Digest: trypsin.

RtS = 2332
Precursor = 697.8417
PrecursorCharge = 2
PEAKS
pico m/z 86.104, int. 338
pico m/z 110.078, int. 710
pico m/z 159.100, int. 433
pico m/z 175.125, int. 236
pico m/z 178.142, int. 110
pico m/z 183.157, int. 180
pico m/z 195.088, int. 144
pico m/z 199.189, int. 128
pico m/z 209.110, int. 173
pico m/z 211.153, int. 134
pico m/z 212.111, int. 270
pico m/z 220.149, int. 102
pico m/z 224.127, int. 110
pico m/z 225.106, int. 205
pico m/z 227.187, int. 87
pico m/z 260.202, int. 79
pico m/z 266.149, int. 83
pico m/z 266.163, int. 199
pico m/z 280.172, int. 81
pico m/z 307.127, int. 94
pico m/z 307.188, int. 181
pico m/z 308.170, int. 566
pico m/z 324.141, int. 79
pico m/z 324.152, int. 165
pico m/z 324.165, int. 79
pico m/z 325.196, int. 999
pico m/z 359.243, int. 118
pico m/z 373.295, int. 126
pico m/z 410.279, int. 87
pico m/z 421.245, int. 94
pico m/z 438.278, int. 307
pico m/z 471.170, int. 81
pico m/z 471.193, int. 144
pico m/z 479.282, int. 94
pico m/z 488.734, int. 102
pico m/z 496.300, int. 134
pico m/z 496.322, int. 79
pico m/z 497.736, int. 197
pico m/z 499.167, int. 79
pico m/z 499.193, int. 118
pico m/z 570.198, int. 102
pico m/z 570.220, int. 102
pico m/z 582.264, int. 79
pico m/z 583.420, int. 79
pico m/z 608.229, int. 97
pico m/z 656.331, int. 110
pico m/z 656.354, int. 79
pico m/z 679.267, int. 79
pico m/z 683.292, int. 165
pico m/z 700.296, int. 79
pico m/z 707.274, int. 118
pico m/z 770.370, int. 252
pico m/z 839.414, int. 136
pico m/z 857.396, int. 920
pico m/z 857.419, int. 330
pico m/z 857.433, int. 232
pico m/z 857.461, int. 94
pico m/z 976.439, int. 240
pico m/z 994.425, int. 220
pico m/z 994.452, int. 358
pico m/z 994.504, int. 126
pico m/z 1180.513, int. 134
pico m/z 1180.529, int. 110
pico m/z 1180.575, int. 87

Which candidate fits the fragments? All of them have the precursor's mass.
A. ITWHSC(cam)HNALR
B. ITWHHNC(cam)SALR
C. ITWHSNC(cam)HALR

C, namely ITWHSNC(cam)HALR. Matching the b and y ions to the spectrum gives 6 for A, 5 for B and 8 for C.

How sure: 0.99
Interpreted peaks:
359.243 y3
488.734 y8-H2O++
496.300 y4
497.736 y8++
582.264 y9-NH3++
656.331 y5
770.370 y6
857.396 y7
976.439 y8-H2O
994.452 y8
1180.529 y9